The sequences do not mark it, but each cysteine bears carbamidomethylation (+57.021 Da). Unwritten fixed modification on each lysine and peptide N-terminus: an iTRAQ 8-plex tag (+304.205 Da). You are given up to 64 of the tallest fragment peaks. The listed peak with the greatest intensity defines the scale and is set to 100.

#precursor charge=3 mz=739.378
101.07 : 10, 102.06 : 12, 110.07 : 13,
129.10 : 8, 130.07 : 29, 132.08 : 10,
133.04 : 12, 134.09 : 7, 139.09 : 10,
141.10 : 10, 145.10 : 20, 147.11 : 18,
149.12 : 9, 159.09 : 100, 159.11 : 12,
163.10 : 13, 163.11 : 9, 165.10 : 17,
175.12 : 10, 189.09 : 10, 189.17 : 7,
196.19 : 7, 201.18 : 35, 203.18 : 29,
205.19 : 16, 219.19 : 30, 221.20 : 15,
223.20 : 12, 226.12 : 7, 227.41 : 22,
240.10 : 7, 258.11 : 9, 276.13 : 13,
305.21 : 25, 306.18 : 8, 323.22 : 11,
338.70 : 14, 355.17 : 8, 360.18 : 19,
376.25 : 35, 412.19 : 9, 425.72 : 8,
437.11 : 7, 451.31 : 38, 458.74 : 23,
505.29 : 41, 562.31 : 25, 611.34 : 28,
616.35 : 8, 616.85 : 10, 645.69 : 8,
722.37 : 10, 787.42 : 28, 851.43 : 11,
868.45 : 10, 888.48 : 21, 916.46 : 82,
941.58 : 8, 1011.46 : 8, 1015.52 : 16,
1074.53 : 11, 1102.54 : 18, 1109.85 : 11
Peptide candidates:
1. AEGPQEWVFQECK - confident, 99%
Molecular formula: C85[13C]14H150N24[15N]2O29S
Explained intensity: 48%
Residues the ladder does not order: P4-Q5, Q10-E11
Interpreted peaks: 101.07 -> immonium Q, 102.06 -> immonium E, 133.04 -> immonium C(cam), 159.09 -> immonium W, 276.13 -> int FQ, 305.21 -> whole tag, 306.18 -> y2++, 376.25 -> b1, 425.72 -> y4-H2O++, 451.31 -> y1, 505.29 -> b2, 562.31 -> b3, 611.34 -> y2, 722.37 -> y3-H2O, 787.42 -> b5, 851.43 -> y4-NH3, 868.45 -> y4, 916.46 -> b6, 1015.52 -> y5, 1102.54 -> b7

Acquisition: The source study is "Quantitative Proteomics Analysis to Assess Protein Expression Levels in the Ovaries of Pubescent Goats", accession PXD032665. Organism of origin: Capra hircus. Recorded for this sample: strain: Anhui white goat; material: ovary; itraq mix: prepubertal and pubertal ovaries. The proteins underwent trypsin digestion. Data were collected on Q Exactive HF.